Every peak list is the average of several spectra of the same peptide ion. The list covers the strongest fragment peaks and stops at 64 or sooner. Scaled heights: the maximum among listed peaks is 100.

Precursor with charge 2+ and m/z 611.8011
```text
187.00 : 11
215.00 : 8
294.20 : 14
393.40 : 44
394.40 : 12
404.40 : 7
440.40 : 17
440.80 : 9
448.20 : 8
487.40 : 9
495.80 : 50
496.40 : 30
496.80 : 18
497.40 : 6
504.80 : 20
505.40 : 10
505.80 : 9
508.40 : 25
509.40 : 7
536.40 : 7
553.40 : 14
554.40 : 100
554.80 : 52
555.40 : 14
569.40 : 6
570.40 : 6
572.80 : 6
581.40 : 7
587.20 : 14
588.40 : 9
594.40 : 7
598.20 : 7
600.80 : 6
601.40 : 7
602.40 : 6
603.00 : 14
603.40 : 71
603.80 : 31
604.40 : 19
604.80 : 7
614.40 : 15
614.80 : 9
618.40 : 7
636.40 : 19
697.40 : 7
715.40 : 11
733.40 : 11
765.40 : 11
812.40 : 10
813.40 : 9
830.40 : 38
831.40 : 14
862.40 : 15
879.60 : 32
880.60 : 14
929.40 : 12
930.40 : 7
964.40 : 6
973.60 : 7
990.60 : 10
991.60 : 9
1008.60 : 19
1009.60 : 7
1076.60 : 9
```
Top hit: DVENEKDVFK
Estimated probability: 99%
Molecular formula: C53H83N13O20; Bond coverage: 9 of 9; Order taken from the database: none
Peak assignments:
```text
187.00 : 11 a2+
215.00 : 8 b2+
294.20 : 14 y2+
393.40 : 44 y3+
394.40 : 12 y3+ isotope
404.40 : 7 unassigned
440.40 : 17 y7++ or b4-H2O+
440.80 : 9 unassigned
448.20 : 8 unassigned
487.40 : 9 unassigned
495.80 : 50 unassigned
496.40 : 30 unassigned
496.80 : 18 unassigned
497.40 : 6 unassigned
504.80 : 20 y8++
505.40 : 10 unassigned
505.80 : 9 unassigned
508.40 : 25 y4+
509.40 : 7 y4+ isotope
536.40 : 7 unassigned
553.40 : 14 unassigned
554.40 : 100 y9++
554.80 : 52 unassigned
555.40 : 14 unassigned
569.40 : 6 b5-H2O+
570.40 : 6 unassigned
572.80 : 6 unassigned
581.40 : 7 unassigned
587.20 : 14 b5+
588.40 : 9 unassigned
594.40 : 7 unassigned
598.20 : 7 unassigned
600.80 : 6 unassigned
601.40 : 7 unassigned
602.40 : 6 unassigned
603.00 : 14 prec-H2O++
603.40 : 71 unassigned
603.80 : 31 unassigned
604.40 : 19 unassigned
604.80 : 7 unassigned
614.40 : 15 unassigned
614.80 : 9 unassigned
618.40 : 7 y5-H2O+
636.40 : 19 y5+
697.40 : 7 b6-H2O+
715.40 : 11 b6+
733.40 : 11 unassigned
765.40 : 11 y6+
812.40 : 10 b7-H2O+
813.40 : 9 unassigned
830.40 : 38 b7+
831.40 : 14 b7+ isotope
862.40 : 15 y7-NH3+
879.60 : 32 y7+
880.60 : 14 y7+ isotope
929.40 : 12 b8+
930.40 : 7 b8+ isotope
964.40 : 6 unassigned
973.60 : 7 unassigned
990.60 : 10 y8-H2O+
991.60 : 9 unassigned
1008.60 : 19 y8+
1009.60 : 7 y8+ isotope
1076.60 : 9 b9+
```

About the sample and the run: The analysed material came from Danio rerio. Peptide fragmentation: CID. Fragment tolerance: 0.5 m/z.